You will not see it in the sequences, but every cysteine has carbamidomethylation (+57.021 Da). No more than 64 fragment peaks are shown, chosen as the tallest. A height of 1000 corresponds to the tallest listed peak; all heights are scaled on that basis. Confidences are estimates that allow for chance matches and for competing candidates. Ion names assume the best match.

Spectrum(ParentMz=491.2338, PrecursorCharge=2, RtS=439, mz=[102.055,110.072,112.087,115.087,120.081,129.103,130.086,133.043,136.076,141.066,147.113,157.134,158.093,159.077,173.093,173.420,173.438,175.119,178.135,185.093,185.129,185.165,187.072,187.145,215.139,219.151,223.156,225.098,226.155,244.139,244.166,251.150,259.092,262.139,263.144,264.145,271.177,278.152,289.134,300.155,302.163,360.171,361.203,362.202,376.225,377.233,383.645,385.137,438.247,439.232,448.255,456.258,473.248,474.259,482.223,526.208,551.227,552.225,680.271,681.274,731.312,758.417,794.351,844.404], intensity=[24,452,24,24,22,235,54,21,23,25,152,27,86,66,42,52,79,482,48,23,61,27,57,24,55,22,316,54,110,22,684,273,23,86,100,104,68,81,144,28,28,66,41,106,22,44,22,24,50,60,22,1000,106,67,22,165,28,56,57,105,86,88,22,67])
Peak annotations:
456.258 y4
175.119 y1
110.072 imm(H)
223.156 a2
251.150 b2
526.208 b4
158.093 y1-NH3
731.312 y6
844.404 y7
439.232 y4-NH3
438.247 y4-H2O
112.087 imm(R-NH3)
185.093 internal PS
482.223 p-H2O++
244.139 y2-H2O
133.043 imm(C(cam))
Rank 1: HLCDPPSR (prob. 90%)
Mods: only the fixed ones
Calculated mass: 980.4498 Da
Explained intensity: 47%
Cleavages seen: 4 of 7
Termini: one end was not made by the enzyme

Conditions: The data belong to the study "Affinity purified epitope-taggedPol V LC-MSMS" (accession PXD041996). The sample under study is from Arabidopsis thaliana. Sample details: strain: T87 cell line; material: cultured cells; genotype: stably expressing 3xFLAG-10xHis-NRPE1 and GFP; extract: anti-FLAG affinity purified Pol V complex; medium: JPL3 medium. Peptides were produced with trypsin as the protease. The mass spectrometer used was Q Exactive, with HCD as the fragmentation method.